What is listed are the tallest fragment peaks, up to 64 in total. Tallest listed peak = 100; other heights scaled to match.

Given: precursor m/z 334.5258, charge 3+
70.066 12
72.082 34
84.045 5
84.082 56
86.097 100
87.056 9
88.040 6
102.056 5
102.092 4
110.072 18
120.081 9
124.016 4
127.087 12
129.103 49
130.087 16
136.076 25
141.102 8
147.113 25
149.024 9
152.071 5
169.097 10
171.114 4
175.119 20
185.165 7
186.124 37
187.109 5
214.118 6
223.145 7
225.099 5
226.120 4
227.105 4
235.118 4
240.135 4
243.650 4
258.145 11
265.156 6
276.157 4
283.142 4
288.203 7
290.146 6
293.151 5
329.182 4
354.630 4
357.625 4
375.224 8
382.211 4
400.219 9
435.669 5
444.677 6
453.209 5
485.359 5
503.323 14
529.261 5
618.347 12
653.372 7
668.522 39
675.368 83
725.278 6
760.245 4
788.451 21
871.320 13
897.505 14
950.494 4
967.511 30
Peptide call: NVLGDKVEK
Conf.: 99%
Other possibilities: n/a
Modified residues: none; Formula: C43H76N12O15; Backbone bonds with an ion: 7 of 8; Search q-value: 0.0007; Protein: Histidine kinase/HSP90-like ATPase domain-containing protein (SMACR_04445, A0A8S8ZWW4); Position in protein: 555-563; Organism: Sordaria macrospora; Precursor neutral mass: 1000.556 Da; Residues whose order the peaks leave open: N1-V2
Identified fragments: 147.113 y_1 +K, 276.157 y_2 +E, 375.224 y_3 +V, 503.323 y_4 +K, 618.347 y_5 +D, 675.368 y_6 +G, 788.451 y_7 +L, 214.118 b_2 +NV, 129.103 y_1-H2O, 130.087 y_1-NH3, 258.145 y_2-H2O, 243.650 y_4-NH3²⁺, 329.182 y_6-H2O²⁺, 87.056 a_1, 186.124 a_2, 171.114 internal-LG, 400.219 internal-GDKV, 72.082 imm V, 84.045 imm E-H2O, 84.082 imm K-NH3, 86.097 imm L/I, 88.040 imm D, 102.056 imm E

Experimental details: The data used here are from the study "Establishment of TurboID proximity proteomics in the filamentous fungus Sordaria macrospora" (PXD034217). Taxon: Sordaria macrospora. Sample details: material: mycelium; medium: Sordaria Westergaard's medium with 50 nM biotin and 40 mg/L arginine; time: 4 days growth; treatment: biotin boost 10 µM, 30 min; extract: biotin affinity purification (Strep-Tactin). enzyme=trypsin. Acquisition was done on Q Exactive HF. Processing: isotope clusters collapsed and converted to charge 1; other peaks left as measured.